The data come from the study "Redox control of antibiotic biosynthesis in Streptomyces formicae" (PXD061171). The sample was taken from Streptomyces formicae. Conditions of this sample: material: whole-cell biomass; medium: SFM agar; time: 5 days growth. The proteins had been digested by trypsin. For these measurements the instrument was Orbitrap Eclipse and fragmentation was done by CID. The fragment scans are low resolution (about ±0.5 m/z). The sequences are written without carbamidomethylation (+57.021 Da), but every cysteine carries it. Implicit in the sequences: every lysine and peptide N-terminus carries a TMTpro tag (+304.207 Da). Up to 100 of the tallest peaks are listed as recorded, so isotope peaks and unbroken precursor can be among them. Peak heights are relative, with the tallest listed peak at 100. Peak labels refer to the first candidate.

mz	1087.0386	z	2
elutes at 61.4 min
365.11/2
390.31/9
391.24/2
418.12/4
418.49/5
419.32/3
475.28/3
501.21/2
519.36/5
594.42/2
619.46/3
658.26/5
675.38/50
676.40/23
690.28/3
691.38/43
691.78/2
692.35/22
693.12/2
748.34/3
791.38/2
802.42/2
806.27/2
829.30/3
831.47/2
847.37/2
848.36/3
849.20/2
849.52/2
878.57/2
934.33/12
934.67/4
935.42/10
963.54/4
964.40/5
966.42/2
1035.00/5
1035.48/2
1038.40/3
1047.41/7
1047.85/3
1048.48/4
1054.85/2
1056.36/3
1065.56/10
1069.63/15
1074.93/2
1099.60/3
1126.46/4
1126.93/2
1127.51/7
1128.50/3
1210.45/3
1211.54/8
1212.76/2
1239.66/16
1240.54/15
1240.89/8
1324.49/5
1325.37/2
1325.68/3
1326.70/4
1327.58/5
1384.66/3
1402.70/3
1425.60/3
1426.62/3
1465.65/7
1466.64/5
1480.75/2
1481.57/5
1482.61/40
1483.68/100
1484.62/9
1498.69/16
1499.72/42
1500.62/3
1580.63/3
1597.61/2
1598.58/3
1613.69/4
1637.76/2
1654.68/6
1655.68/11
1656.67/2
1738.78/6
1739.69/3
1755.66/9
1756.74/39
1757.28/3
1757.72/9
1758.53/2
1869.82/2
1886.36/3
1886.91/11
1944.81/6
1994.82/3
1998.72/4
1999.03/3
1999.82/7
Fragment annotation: 675.38: y6, 847.37: y8 +GD, 934.33: y9 +S, 1047.41: y10 +I, 1210.45: y11 +Y, 1324.49: y12 +N, 1425.60: y13 +T, 1482.61: y14 +G, 1597.61: y15 +D, 1654.68: y16 +G, 1755.66: y17 +T, 418.12: b1 +I, 519.36: b2 +T, 691.38: b4 +GD, 748.34: b5 +G, 963.54: b7 +TN, 1126.46: b8 +Y, 1239.66: b9 +I, 1326.70: b10 +S, 1498.69: b12 +GD, 1756.74: b15 +NSG, 1999.03: b17 +EI, 658.26: y6-NH3, 829.30: y8-H2O, 1465.65: y14-NH3, 1580.63: y15-NH3, 501.21: b2-H2O, 831.47: b6-H2O, 1480.75: b12-H2O, 1481.57: b12-NH3, 390.31: a1, 676.40: y6 isotope, 1240.54: b9 isotope, 1325.37: y12 isotope, 1426.62: y13 isotope, 1466.64: y14-NH3 isotope, 1598.58: y15 isotope
Hits:
1. ITGDGTNYISGDNSGEIR - high, 99%
PTMs: only the fixed ones; Formula: C84[13C]7H146N24[15N]2O35; Monoisotopic mass: 2172.0619 Da; Precursor error: +0.3 ppm; Backbone bonds with an ion: 13 of 17; From protein: TIR domain-containing protein (KY5_1256, A0A291Q477); Position in protein: 219-236